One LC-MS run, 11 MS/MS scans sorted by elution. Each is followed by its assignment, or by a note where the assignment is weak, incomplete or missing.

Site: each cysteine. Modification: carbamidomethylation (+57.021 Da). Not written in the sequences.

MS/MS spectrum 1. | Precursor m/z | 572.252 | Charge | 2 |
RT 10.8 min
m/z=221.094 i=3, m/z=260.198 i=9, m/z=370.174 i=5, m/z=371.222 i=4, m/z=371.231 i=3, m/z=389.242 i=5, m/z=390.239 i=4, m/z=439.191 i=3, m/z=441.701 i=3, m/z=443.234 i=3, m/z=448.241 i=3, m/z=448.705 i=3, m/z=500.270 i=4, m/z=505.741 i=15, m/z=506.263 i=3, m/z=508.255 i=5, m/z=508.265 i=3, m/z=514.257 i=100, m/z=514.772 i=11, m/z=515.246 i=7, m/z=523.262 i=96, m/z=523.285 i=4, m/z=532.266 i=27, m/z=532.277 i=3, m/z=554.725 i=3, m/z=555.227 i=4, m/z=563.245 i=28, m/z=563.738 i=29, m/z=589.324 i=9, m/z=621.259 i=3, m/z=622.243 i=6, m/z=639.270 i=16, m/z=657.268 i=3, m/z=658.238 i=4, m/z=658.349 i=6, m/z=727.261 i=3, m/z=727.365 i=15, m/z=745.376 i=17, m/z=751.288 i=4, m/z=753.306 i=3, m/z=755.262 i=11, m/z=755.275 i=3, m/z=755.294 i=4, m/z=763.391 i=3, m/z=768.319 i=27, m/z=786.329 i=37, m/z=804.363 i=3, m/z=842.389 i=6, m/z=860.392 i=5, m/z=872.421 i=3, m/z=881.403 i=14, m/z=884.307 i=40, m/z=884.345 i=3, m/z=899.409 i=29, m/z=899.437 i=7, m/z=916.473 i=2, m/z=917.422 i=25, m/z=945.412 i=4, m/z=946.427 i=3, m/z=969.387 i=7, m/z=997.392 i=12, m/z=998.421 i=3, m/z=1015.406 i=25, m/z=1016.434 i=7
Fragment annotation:
523.262 → parent-H3PO4^2
884.307 → b_8
786.329 → b_8-H3PO4
563.738 → parent-NH3^2
899.409 → b_9-H3PO4
563.245 → parent-H2O^2
917.422 → y_9-H3PO4
1015.406 → y_9
745.376 → y_7-H3PO4
997.392 → b_9
755.262 → b_7
589.324 → y_5
260.198 → y_2
658.349 → y_6-H3PO4
389.242 → y_3
370.174 → b_4-H2O
500.270 → y_4-H2O
371.231 → y_3-H2O
Best hit: KGDSS(ph)AEELK
Chance of being right: 60%
Runners-up: KGDS(ph)SAEELK (40%)
These differ only in where the modification sits.
Protein match: Large ribosomal subunit protein eL13 (RPL13, P26373); Protein positions: 136-145; Observed mass: 1142.489 Da

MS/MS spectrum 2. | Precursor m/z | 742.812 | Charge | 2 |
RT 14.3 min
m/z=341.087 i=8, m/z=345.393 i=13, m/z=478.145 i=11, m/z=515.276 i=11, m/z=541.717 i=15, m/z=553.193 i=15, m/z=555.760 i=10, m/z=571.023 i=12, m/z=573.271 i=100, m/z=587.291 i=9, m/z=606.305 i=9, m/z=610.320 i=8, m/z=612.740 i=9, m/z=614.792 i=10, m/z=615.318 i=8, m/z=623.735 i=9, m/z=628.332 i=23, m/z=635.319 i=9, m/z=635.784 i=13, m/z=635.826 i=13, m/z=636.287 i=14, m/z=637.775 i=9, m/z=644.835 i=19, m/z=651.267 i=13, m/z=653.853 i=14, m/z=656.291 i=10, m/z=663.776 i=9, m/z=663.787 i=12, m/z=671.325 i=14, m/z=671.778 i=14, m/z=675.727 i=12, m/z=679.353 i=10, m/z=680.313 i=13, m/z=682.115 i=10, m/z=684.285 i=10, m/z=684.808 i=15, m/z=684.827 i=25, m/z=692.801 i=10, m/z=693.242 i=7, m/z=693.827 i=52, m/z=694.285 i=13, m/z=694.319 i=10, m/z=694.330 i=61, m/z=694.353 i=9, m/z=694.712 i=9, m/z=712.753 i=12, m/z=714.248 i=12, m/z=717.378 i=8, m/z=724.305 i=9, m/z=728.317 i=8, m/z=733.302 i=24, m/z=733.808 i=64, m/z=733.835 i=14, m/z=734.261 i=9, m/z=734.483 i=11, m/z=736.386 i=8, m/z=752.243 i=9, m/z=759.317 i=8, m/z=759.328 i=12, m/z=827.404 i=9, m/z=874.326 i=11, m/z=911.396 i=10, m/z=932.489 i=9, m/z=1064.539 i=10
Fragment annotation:
573.271 → y_10^2
733.808 → parent-H2O^2
694.330 → parent-H3PO4^2 iso1
693.827 → parent-H3PO4^2
628.332 → y_6
614.792 → y_11-H3PO4^2
663.776 → y_11^2
759.317 → b_7-H3PO4
610.320 → y_6-H2O
Best hit: GTT(ph)PPRS(ph)PEASPK
Chance of being right: 80%
Runners-up: GTT(ph)PPRSPEAS(ph)PK (10%)
These differ only in where the modification sits.
Protein match: Junctophilin-1 (JPH1, Q9HDC5); Protein positions: 459-471; Observed mass: 1483.609 Da

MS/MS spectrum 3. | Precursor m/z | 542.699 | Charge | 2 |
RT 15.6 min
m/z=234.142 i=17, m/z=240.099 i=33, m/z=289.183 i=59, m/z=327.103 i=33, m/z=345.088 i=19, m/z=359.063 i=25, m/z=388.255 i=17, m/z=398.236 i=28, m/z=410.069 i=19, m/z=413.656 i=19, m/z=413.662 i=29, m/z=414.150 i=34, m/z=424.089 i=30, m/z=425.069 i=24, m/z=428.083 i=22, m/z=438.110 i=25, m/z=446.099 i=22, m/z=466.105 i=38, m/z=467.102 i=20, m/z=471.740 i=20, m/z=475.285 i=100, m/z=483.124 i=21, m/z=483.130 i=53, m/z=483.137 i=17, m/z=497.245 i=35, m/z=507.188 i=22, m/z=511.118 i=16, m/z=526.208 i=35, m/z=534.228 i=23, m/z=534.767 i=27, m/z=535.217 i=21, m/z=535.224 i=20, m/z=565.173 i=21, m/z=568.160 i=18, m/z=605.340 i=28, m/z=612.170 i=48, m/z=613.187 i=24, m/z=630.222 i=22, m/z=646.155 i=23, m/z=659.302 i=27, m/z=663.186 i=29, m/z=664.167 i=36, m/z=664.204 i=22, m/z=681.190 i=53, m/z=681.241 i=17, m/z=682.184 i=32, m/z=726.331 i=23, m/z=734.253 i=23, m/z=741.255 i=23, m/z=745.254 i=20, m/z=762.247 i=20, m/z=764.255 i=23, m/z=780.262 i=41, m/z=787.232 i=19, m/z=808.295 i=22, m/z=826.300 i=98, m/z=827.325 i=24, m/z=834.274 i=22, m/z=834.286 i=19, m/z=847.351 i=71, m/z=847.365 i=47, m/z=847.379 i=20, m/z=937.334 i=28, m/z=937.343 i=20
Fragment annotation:
826.300 → y_6
937.334 → y_7-H2O
808.295 → y_6-H2O
413.656 → y_6^2
234.142 → y_2
Best hit: EESY(ph)DFSK
Chance of being right: 65%
Runners-up: EES(ph)YDFSK (25%)
These differ only in where the modification sits.
Protein match: Tight junction protein 2 (TJP2, Q9UDY2); Protein positions: 1004-1011; Observed mass: 1083.383 Da

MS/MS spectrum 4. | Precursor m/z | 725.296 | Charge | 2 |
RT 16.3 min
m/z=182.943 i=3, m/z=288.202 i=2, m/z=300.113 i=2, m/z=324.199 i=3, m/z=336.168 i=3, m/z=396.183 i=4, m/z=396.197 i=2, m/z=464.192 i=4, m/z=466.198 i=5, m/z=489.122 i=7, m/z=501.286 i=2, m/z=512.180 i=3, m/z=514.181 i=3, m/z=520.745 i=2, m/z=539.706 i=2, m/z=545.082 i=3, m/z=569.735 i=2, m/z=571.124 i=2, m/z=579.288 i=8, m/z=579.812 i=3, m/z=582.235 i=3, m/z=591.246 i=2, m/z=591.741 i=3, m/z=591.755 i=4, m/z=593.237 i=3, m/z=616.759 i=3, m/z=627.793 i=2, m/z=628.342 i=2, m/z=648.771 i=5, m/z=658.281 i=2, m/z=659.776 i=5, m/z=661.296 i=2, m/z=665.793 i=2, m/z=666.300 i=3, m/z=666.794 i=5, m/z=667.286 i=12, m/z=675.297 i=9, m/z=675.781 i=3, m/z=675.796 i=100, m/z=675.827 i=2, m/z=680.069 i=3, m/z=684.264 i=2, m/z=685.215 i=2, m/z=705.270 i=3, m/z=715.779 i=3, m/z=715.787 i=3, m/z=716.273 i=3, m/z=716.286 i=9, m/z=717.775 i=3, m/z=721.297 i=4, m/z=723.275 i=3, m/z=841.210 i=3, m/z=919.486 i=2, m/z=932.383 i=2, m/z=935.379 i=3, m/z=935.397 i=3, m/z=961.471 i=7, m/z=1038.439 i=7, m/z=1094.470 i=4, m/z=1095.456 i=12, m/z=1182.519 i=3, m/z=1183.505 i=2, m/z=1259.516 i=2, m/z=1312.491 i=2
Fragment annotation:
716.286 → parent-H2O^2
961.471 → y_9
489.122 → b_3
659.776 → y_11^2
288.202 → y_2
Best hit: MNY(ph)SGDQGQTIR
Chance of being right: 90%
Molecular formula: C55H89N18O24PS; Monoisotopic mass: 1448.5755 Da; Share of listed intensity explained: 9%; Bond coverage: 3 of 11; Protein match: E3 ubiquitin-protein ligase UBR4 (UBR4, Q5T4S7); Protein positions: 1875-1886; Observed mass: 1448.577 Da

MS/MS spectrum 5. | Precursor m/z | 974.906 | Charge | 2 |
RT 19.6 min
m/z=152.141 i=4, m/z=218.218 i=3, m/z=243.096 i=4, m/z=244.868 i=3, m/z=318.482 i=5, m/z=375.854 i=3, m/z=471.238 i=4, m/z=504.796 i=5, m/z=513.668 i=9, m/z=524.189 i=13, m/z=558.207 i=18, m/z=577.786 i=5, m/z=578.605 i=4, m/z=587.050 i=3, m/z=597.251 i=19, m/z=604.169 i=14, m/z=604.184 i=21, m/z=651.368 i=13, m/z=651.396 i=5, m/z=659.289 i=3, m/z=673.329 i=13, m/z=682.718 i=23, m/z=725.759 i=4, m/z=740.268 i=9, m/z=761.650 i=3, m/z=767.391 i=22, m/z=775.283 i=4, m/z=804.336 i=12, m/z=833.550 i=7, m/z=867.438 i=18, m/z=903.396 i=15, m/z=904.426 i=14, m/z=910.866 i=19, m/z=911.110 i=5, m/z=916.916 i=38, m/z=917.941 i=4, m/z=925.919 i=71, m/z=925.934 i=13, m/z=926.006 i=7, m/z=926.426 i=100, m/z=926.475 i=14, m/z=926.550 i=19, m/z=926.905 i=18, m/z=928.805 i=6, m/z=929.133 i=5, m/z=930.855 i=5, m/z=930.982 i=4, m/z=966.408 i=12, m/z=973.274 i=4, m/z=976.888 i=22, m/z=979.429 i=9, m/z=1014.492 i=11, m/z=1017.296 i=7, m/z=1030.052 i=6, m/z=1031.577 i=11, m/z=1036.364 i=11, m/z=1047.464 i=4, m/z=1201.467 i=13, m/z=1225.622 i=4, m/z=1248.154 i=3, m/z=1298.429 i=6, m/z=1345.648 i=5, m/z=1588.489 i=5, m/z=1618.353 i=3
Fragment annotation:
926.426 → parent-H3PO4^2 iso1
925.919 → parent-H3PO4^2
867.438 → y_8
604.169 → b_5
651.368 → y_6
673.329 → y_12^2
966.408 → parent-NH3^2
1298.429 → b_11
1345.648 → y_12
Best hit: GY(ph)TSDSEVYTDHGRPGK
Chance of being right: 55%
Runners-up: none of these (45%)
Observed mass: 1947.797 Da

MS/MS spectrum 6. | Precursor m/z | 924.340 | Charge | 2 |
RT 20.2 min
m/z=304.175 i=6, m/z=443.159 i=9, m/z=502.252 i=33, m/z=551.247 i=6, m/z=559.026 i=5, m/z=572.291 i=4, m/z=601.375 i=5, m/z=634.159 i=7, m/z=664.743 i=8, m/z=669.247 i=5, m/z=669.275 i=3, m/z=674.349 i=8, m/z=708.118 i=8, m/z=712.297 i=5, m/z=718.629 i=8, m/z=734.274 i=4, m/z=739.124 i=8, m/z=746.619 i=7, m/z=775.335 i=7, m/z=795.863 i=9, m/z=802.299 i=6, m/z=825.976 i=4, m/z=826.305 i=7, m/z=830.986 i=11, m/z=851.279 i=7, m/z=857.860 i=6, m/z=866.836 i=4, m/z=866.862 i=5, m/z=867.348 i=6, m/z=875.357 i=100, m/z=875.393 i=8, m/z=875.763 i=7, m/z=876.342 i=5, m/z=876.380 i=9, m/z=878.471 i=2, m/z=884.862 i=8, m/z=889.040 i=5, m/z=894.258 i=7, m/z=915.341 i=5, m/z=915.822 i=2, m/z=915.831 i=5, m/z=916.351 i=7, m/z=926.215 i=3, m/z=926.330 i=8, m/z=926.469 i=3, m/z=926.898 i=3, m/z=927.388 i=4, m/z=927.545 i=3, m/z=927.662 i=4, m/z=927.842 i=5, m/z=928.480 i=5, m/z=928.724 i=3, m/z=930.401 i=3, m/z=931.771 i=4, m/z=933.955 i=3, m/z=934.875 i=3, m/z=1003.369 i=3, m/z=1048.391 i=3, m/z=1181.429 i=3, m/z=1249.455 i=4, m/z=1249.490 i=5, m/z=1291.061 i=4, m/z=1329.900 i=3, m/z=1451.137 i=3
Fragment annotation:
875.357 → parent-H3PO4^2
502.252 → y_4
916.351 → b_7-H2O
851.279 → b_13^2
802.299 → b_13-H3PO4^2
304.175 → b_2
915.341 → parent-H2O^2
669.247 → y_5
1048.391 → b_8
915.822 → parent-NH3^2
Best hit: RFGEY(ph)NSNMS(ph)PEEK
Chance of being right: 75%
Runners-up: RFGEYNS(ph)NMS(ph)PEEK (10%)
These differ only in where the modification sits.
Protein match: Nucleolar protein 14 (NOP14, P78316); Protein positions: 87-100; Observed mass: 1846.665 Da

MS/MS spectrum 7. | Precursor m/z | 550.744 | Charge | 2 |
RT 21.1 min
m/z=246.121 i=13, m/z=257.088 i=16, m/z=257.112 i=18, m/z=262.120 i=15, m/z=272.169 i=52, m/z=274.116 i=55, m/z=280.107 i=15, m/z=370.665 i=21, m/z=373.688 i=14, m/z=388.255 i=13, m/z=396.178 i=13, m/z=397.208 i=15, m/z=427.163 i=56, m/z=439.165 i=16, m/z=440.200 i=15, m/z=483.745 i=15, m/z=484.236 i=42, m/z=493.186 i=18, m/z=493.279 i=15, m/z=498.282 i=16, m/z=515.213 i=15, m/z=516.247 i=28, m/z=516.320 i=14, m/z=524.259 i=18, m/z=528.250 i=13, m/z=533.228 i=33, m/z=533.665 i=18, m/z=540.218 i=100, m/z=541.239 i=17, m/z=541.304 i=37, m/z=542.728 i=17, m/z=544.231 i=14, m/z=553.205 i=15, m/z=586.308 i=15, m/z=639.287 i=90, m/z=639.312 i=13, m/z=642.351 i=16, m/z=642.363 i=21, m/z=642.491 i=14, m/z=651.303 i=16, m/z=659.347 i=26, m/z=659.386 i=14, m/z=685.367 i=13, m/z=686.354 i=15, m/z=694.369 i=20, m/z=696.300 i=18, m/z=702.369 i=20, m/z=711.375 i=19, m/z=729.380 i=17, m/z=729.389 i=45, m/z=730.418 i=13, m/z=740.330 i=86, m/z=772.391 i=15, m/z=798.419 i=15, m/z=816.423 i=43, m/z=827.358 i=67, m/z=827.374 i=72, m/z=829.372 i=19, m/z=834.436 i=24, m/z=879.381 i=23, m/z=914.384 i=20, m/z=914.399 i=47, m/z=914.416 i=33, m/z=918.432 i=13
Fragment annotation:
540.218 → y_4
639.287 → y_5
740.330 → y_6
827.358 → y_7
274.116 → b_2
272.169 → y_2
914.399 → y_8
729.389 → y_7-H3PO4
816.423 → y_8-H3PO4
541.304 → y_5-H3PO4
370.665 → y_6^2
439.165 → y_3
642.351 → y_6-H3PO4
246.121 → a_2
Best hit: WSSTVTS(ph)PR
Chance of being right: 98%
Molecular formula: C44H70N13O18P; Monoisotopic mass: 1099.4699 Da; Share of listed intensity explained: 41%; Bond coverage: 7 of 8; Protein match: Serine/threonine-protein kinase VRK3 (VRK3, Q8IV63); Protein positions: 65-73; Observed mass: 1099.473 Da

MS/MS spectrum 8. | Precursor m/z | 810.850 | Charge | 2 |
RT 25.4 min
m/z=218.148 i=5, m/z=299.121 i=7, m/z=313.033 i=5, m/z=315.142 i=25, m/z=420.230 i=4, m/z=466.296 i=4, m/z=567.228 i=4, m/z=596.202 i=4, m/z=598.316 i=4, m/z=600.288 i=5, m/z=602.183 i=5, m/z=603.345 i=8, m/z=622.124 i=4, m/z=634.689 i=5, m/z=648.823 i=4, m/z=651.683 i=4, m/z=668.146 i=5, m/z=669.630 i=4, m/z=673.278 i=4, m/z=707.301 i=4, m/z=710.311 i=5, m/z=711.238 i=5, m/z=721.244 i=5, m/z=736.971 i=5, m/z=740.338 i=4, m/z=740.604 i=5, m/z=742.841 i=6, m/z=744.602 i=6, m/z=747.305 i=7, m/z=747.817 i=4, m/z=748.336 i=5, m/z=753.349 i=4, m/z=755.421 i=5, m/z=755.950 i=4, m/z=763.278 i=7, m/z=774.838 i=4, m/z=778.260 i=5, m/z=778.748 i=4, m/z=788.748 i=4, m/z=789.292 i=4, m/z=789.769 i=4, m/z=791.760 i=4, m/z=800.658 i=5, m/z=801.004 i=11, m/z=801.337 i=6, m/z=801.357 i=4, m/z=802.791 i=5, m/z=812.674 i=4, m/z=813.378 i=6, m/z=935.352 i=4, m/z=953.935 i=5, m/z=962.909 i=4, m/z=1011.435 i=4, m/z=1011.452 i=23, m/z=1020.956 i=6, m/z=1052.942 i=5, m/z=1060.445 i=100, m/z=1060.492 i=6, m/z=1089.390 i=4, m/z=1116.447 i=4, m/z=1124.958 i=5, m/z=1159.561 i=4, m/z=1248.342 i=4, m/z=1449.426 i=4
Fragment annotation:
603.345 → y_6
1089.390 → b_8
Best hit: KCDEY(ph)IEALNTGK
Chance of being right: 60%
Runners-up: none of these (40%)
Observed mass: 1619.685 Da

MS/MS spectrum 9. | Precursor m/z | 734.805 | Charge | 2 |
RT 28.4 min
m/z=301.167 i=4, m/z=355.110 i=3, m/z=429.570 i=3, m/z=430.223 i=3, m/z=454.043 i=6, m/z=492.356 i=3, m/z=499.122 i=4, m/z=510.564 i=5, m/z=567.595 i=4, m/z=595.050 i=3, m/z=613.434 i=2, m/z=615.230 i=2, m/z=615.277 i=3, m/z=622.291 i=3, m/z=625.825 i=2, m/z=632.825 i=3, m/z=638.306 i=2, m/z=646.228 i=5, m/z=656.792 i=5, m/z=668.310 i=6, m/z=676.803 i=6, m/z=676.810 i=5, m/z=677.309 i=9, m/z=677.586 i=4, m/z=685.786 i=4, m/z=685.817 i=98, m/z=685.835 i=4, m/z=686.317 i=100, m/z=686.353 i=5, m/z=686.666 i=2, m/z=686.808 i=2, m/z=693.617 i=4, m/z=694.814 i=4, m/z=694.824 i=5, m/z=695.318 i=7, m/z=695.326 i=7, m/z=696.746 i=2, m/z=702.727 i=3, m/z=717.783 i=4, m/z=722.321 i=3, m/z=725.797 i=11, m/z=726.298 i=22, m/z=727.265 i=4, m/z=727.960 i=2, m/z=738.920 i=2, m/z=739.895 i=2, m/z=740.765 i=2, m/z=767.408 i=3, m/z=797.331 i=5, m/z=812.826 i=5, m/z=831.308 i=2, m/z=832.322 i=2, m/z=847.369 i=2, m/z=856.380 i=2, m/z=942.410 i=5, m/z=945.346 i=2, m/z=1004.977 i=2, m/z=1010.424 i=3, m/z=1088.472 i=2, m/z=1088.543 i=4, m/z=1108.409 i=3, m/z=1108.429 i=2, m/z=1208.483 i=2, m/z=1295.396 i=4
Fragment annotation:
686.317 → parent-H3PO4^2 iso1
685.817 → parent-H3PO4^2
726.298 → parent-NH3^2
725.797 → parent-H2O^2
1010.424 → b_9-H3PO4
430.223 → b_4-H3PO4
1108.409 → b_9
847.369 → b_8-H3PO4
1088.472 → y_8
945.346 → b_8
638.306 → y_4
831.308 → b_7
615.230 → b_5
Best hit: RGS(ph)FSSENYWR
Chance of being right: 80%
Runners-up: RGSFS(ph)SENYWR (20%)
These differ only in where the modification sits.
Protein match: RNA demethylase ALKBH5 (ALKBH5, Q6P6C2); Protein positions: 359-369; Observed mass: 1467.595 Da

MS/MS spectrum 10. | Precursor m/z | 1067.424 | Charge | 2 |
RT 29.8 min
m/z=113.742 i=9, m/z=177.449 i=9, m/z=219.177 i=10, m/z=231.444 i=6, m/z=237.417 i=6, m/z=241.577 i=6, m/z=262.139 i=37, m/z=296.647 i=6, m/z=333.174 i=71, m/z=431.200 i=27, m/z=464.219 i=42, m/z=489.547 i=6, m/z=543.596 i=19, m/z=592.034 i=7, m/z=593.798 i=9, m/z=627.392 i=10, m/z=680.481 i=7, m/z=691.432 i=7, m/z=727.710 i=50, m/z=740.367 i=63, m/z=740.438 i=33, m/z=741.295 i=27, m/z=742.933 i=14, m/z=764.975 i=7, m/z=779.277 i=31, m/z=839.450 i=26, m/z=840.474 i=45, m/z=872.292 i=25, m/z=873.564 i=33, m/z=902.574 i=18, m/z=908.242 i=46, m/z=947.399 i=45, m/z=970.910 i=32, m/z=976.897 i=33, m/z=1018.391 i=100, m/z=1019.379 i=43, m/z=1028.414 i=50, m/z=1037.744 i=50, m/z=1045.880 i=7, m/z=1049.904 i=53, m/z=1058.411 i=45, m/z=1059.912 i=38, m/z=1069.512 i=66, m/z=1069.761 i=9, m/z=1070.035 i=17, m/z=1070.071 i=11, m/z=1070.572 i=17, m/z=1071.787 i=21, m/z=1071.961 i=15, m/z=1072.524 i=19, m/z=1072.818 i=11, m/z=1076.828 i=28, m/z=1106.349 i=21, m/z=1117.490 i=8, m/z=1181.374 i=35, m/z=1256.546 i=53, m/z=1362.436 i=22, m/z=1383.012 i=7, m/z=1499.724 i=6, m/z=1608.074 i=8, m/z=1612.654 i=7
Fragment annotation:
333.174 → y_3
740.367 → y_6
1058.411 → parent-H2O^2
464.219 → y_4
262.139 → y_2
1181.374 → b_8
779.277 → b_11^2
431.200 → int. IMAD
1072.524 → y_9-H2O
Best hit: LEY(ph)NY(ph)NSHNVYIMADK
Chance of being right: 35%
Runners-up: LEYNY(ph)NS(ph)HNVYIMADK (30%); LEY(ph)NYNS(ph)HNVYIMADK (25%)
These differ only in where the modification sits.
Protein match: Green fluorescent protein (GFP, P42212); Protein positions: 141-156; Observed mass: 2132.833 Da

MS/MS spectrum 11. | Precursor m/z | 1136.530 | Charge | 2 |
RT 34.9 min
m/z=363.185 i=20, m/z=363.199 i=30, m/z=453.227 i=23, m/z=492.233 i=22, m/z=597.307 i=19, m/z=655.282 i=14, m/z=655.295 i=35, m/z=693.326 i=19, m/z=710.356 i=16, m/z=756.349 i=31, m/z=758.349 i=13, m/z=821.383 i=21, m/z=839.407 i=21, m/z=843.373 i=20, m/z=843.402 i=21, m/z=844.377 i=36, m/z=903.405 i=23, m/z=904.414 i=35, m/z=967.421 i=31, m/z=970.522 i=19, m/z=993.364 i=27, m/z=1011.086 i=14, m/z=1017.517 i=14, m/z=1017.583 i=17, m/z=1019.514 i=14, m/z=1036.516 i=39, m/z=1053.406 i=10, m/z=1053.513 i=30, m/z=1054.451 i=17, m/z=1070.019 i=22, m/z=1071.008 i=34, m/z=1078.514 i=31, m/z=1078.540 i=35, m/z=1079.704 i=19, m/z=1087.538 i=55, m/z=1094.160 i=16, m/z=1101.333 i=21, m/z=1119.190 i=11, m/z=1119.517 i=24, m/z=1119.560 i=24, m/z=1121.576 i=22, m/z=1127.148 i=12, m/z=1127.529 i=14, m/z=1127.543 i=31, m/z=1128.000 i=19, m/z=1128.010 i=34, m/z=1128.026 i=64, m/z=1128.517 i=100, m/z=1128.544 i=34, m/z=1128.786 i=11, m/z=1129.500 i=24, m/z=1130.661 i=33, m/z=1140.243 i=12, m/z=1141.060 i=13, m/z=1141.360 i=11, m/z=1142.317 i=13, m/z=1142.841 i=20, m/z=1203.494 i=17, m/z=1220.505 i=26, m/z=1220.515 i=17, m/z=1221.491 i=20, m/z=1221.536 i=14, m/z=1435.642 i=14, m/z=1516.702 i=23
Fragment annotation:
1087.538 → parent-H3PO4^2
655.295 → y_5
1128.010 → parent-NH3^2
756.349 → y_6
967.421 → y_16^2
1053.513 → y_9
1220.505 → y_10
1516.702 → b_13
1121.576 → b_10-H3PO4
492.233 → y_4
821.383 → b_7-NH3
843.373 → y_7
363.185 → y_3
693.326 → b_6-NH3
1203.494 → y_10-NH3
710.356 → b_6
1127.529 → parent-H2O^2
Best hit: QPLEQNQTIS(ph)PLSTYEESK
Chance of being right: 95%
Runners-up: QPLEQNQT(ph)ISPLSTYEESK (5%)
These differ only in where the modification sits.
Molecular formula: C94H151N24O39P; Monoisotopic mass: 2271.0308 Da; Share of listed intensity explained: 28%; Bond coverage: 9 of 18; Protein match: Zinc finger protein 148 (ZNF148, Q9UQR1); Protein positions: 403-421; Observed mass: 2271.045 Da

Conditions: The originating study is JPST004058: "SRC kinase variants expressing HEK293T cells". The sample was taken from Homo sapiens. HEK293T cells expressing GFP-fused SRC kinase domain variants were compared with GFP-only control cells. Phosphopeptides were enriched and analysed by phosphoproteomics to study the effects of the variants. Recorded for this sample: strain: HEK293T; material: cell lysate; extract: TiO2 phosphopeptide enrichment. Digestion: trypsin.